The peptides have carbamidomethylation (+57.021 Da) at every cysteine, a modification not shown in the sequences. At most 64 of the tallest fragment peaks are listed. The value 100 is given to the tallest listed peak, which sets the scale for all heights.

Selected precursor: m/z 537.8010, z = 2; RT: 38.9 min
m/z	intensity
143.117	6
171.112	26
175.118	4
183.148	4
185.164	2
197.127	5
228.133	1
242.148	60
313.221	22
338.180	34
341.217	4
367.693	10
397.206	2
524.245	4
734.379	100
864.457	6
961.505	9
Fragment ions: y1 +R (175.118), y2 +Y (338.180), y4 +AD (524.245), y6 +PI (734.379), y6^2 (367.693), y9 +GAV (961.505), b2 +IG (171.112), b3 +A (242.148), b4 +V (341.217), a2 (143.117), a4 (313.221), int. VP (197.127), int. GAV (228.133), int. PIAD (397.206)
Interpretation: IGAVPIADYR (0.99)
Mods: none
Chemical formula: C49H79N13O14
Cleavages seen: 7 of 9
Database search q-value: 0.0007
Precursor neutral mass: 1073.587 Da
Residues the ladder does not order: P5-I6, A7-D8

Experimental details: Digestion enzyme: trypsin. The instrument was Q Exactive HF.